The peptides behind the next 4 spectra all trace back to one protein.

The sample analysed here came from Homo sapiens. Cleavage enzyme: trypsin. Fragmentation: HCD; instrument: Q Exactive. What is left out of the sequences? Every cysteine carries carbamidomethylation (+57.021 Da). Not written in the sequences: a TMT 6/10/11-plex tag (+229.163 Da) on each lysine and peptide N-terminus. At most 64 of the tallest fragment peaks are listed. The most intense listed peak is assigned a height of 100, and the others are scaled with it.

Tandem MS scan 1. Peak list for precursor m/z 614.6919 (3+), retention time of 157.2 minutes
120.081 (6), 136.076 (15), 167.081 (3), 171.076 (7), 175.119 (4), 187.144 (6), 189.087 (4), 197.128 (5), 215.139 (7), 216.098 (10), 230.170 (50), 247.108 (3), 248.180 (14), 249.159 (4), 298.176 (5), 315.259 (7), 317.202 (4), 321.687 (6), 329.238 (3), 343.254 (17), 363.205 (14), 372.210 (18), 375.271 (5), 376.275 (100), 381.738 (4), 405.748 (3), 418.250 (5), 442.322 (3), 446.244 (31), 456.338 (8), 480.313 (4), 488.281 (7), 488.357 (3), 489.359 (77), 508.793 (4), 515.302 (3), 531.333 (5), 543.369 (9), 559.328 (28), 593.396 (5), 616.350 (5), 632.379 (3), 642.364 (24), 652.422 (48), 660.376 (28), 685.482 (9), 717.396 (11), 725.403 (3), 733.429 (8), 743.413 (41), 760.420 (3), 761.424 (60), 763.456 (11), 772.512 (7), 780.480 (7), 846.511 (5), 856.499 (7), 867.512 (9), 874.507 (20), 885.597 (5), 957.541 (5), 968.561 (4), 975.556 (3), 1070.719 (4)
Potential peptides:
* SELTTLTSQYIK (prob. 99%)
Labelled peaks:
120.081 6 ?
136.076 15 Y immonium
167.081 3 ?
171.076 7 int(TS-H2O)
175.119 4 ?
187.144 6 int(LT-CO)
189.087 4 int(TS)
197.128 5 int(LT-H2O)
215.139 7 int(LT)
216.098 10 int(SQ)
230.170 50 cleaved tag
247.108 3 ?
248.180 14 ?
249.159 4 ?
298.176 5 ?
315.259 7 ?
317.202 4 b1
321.687 6 ?
329.238 3 ?
343.254 17 ?
363.205 14 ?
372.210 18 ?
375.271 5 ?
376.275 100 y1
381.738 4 ?
405.748 3 ?
418.250 5 a2
442.322 3 ?
446.244 31 b2
456.338 8 ?
480.313 4 ?
488.281 7 ?
488.357 3 ?
489.359 77 y2
508.793 4 ?
515.302 3 ?
531.333 5 a3
543.369 9 ?
559.328 28 b3
593.396 5 ?
616.350 5 ?
632.379 3 a4
642.364 24 ?
652.422 48 y3
660.376 28 b4
685.482 9 ?
717.396 11 ?
725.403 3 ?
733.429 8 a5
743.413 41 b5-H2O
760.420 3 ?
761.424 60 b5
763.456 11 y4-NH3
772.512 7 ?
780.480 7 y4
846.511 5 a6
856.499 7 b6-H2O
867.512 9 y5
874.507 20 b6
885.597 5 ?
957.541 5 b7-H2O
968.561 4 y6
975.556 3 b7
1070.719 4 ?

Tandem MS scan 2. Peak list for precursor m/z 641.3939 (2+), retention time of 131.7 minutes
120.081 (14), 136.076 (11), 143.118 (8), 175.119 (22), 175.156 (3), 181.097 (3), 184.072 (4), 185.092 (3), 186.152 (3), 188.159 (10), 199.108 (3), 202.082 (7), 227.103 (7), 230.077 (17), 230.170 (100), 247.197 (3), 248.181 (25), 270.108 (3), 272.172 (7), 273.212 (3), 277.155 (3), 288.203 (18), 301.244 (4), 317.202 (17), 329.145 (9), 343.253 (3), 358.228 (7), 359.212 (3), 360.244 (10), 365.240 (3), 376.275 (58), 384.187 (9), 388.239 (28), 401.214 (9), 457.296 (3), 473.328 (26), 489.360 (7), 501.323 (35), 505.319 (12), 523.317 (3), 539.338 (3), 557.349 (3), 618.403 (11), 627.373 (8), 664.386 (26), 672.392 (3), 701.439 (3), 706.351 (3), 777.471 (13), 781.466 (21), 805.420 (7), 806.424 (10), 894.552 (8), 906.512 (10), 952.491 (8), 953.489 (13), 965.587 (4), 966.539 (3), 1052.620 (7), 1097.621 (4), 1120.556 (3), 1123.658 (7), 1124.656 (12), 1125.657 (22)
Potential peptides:
* SAIYLEK (prob. 99%)
Labelled peaks:
120.081 14 ?
136.076 11 Y immonium
143.118 8 ?
175.119 22 ?
175.156 3 ?
181.097 3 ?
184.072 4 ?
185.092 3 ?
186.152 3 ?
188.159 10 ?
199.108 3 ?
202.082 7 ?
227.103 7 ?
230.077 17 ?
230.170 100 cleaved tag
247.197 3 ?
248.181 25 ?
270.108 3 ?
272.172 7 ?
273.212 3 ?
277.155 3 ?
288.203 18 ?
301.244 4 ?
317.202 17 b1
329.145 9 ?
343.253 3 ?
358.228 7 ?
359.212 3 ?
360.244 10 a2
365.240 3 ?
376.275 58 y1
384.187 9 ?
388.239 28 b2
401.214 9 ?
457.296 3 ?
473.328 26 a3
489.360 7 ?
501.323 35 b3
505.319 12 y2
523.317 3 ?
539.338 3 ?
557.349 3 ?
618.403 11 y3
627.373 8 ?
664.386 26 b4
672.392 3 ?
701.439 3 ?
706.351 3 ?
777.471 13 b5
781.466 21 y4
805.420 7 ?
806.424 10 ?
894.552 8 y5
906.512 10 b6
952.491 8 ?
953.489 13 ?
965.587 4 y6
966.539 3 ?
1052.620 7 ?
1097.621 4 ?
1120.556 3 ?
1123.658 7 ?
1124.656 12 ?
1125.657 22 ?

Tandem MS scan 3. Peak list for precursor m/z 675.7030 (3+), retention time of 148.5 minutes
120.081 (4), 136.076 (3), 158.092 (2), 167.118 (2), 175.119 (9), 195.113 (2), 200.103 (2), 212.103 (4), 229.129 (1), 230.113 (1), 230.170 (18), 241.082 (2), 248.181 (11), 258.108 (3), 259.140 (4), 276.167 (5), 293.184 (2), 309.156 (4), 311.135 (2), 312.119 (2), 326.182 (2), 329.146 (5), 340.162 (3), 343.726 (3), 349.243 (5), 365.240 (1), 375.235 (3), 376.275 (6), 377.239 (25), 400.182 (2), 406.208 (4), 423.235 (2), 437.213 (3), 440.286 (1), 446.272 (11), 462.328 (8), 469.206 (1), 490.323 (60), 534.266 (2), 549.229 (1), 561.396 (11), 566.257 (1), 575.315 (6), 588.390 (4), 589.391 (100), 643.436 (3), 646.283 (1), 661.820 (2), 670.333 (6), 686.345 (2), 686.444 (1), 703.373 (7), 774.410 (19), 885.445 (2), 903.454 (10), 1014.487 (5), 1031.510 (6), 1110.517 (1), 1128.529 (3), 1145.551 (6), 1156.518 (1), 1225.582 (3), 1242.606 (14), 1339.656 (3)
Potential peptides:
* FLVPPPNQEAQEAVTR (prob. 99%)
Labelled peaks:
120.081 4 F immonium
136.076 3 ?
158.092 2 y1-NH3
167.118 2 int(PP-CO)
175.119 9 y1
195.113 2 int(PP)
200.103 2 int(AQ)
212.103 4 int(PN)
229.129 1 ?
230.113 1 int(QE-CO)
230.170 18 cleaved tag
241.082 2 ?
248.181 11 ?
258.108 3 int(QE)
259.140 4 y2-NH3
276.167 5 y2
293.184 2 ?
309.156 4 int(PPN)
311.135 2 int(QEA-H2O)
312.119 2 ?
326.182 2 ?
329.146 5 int(QEA)
340.162 3 int(PNQ)
343.726 3 ?
349.243 5 a1
365.240 1 ?
375.235 3 y3
376.275 6 ?
377.239 25 b1
400.182 2 int(AQEA)
406.208 4 int(PPPN)
423.235 2 ?
437.213 3 int(PPNQ)
440.286 1 ?
446.272 11 y4
462.328 8 a2
469.206 1 int(PNQE)
490.323 60 b2
534.266 2 int(PPPNQ)
549.229 1 ?
561.396 11 a3
566.257 1 int(PPNQE)
575.315 6 y5
588.390 4 ?
589.391 100 b3
643.436 3 ?
646.283 1 ?
661.820 2 y12-NH3 2+
670.333 6 y12 2+
686.345 2 y6-NH3
686.444 1 b4
703.373 7 y6
774.410 19 y7
885.445 2 y8-H2O
903.454 10 y8
1014.487 5 y9-NH3
1031.510 6 y9
1110.517 1 ?
1128.529 3 y10-NH3
1145.551 6 y10
1156.518 1 ?
1225.582 3 y11-NH3
1242.606 14 y11
1339.656 3 y12

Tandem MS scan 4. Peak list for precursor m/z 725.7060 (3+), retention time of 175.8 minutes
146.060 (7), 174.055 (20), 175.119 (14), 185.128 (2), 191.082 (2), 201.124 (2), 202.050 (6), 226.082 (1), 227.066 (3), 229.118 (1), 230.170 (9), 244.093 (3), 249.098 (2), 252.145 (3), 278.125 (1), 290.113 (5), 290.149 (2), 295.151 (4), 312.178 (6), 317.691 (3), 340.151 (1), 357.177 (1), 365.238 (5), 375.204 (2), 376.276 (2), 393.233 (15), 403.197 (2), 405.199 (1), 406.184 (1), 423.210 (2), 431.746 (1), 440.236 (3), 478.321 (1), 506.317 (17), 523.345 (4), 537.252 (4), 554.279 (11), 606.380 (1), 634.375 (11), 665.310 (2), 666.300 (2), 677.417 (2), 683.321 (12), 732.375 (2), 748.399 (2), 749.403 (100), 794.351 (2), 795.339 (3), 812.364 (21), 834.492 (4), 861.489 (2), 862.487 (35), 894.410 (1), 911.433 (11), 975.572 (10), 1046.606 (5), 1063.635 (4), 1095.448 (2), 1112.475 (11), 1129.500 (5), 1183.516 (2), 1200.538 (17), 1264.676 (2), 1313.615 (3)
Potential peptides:
* YLQDLLAW[Dioxidation]VEENQHR (prob. 90%)
Labelled peaks:
146.060 7 ?
174.055 20 ?
175.119 14 y1
185.128 2 int(LA)
191.082 2 ?
201.124 2 int(DL-CO)
202.050 6 ?
226.082 1 ?
227.066 3 ?
229.118 1 int(DL)
230.170 9 cleaved tag
244.093 3 int(QD)
249.098 2 ?
252.145 3 ?
278.125 1 ?
290.113 5 int(AW[Dioxidation])
290.149 2 ?
295.151 4 y2-NH3
312.178 6 y2
317.691 3 ?
340.151 1 ?
357.177 1 int(LQD)
365.238 5 a1
375.204 2 ?
376.276 2 ?
393.233 15 b1
403.197 2 int(LAW[Dioxidation])
405.199 1 ?
406.184 1 ?
423.210 2 y3-NH3
431.746 1 ?
440.236 3 y3
478.321 1 a2
506.317 17 b2
523.345 4 ?
537.252 4 y4-NH3
554.279 11 y4
606.380 1 a3
634.375 11 b3
665.310 2 y5-H2O
666.300 2 y5-NH3
677.417 2 ?
683.321 12 y5
732.375 2 b4-NH3
748.399 2 ?
749.403 100 b4
794.351 2 y6-H2O
795.339 3 y6-NH3
812.364 21 y6
834.492 4 a5
861.489 2 ?
862.487 35 b5
894.410 1 y7-NH3
911.433 11 y7
975.572 10 b6
1046.606 5 b7
1063.635 4 ?
1095.448 2 ?
1112.475 11 y8-NH3
1129.500 5 y8
1183.516 2 y9-NH3
1200.538 17 y9
1264.676 2 b8
1313.615 3 y10

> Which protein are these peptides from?
Plectin (PLEC, Q15149).